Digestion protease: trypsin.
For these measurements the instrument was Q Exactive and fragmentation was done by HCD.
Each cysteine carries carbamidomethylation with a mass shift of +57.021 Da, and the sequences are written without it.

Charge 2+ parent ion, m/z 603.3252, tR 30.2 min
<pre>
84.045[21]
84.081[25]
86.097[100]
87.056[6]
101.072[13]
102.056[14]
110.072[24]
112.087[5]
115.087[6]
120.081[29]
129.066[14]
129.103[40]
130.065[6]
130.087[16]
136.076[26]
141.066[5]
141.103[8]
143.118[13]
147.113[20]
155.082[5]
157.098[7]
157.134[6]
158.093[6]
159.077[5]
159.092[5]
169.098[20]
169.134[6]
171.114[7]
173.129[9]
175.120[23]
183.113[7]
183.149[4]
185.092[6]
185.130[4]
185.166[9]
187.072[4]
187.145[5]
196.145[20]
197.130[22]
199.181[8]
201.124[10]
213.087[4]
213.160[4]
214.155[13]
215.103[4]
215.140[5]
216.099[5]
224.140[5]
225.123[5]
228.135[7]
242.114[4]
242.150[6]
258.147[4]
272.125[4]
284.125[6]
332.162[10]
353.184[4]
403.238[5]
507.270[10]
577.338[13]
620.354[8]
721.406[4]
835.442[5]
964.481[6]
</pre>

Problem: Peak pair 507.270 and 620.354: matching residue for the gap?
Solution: The observed gap, 113.084, agrees with the residue mass of leucine or isoleucine (L/I), 113.084.

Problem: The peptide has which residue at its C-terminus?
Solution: Arginine [R].

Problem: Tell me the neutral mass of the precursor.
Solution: Neutral mass = 2 × (m/z − 1.00728) = 1204.636 Da.

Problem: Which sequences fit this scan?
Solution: QIENTLANFR (99%)

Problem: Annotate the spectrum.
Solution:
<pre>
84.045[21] [Imm-E-H2O]
84.081[25] [?]
86.097[100] [Imm-L/I]
87.056[6] [Imm-N]
101.072[13] [a1]
102.056[14] [Imm-E]
110.072[24] [?]
112.087[5] [Imm-R-NH3]
115.087[6] [?]
120.081[29] [Imm-F]
129.066[14] [?]
129.103[40] [?]
130.065[6] [?]
130.087[16] [?]
136.076[26] [?]
141.066[5] [?]
141.103[8] [?]
143.118[13] [?]
147.113[20] [?]
155.082[5] [?]
157.098[7] [?]
157.134[6] [?]
158.093[6] [y1-NH3]
159.077[5] [?]
159.092[5] [?]
169.098[20] [?]
169.134[6] [?]
171.114[7] [?]
173.129[9] [?]
175.120[23] [y1]
183.113[7] [?]
183.149[4] [?]
185.092[6] [?]
185.130[4] [?]
185.166[9] [?]
187.072[4] [?]
187.145[5] [?]
196.145[20] [?]
197.130[22] [?]
199.181[8] [?]
201.124[10] [?]
213.087[4] [?]
213.160[4] [?]
214.155[13] [a2]
215.103[4] [?]
215.140[5] [?]
216.099[5] [?]
224.140[5] [b2-H2O]
225.123[5] [b2-NH3]
228.135[7] [?]
242.114[4] [?]
242.150[6] [b2]
258.147[4] [?]
272.125[4] [?]
284.125[6] [?]
332.162[10] [?]
353.184[4] [b3-H2O]
403.238[5] [?]
507.270[10] [y4]
577.338[13] [?]
620.354[8] [y5]
721.406[4] [y6]
835.442[5] [y7]
964.481[6] [y8]
</pre>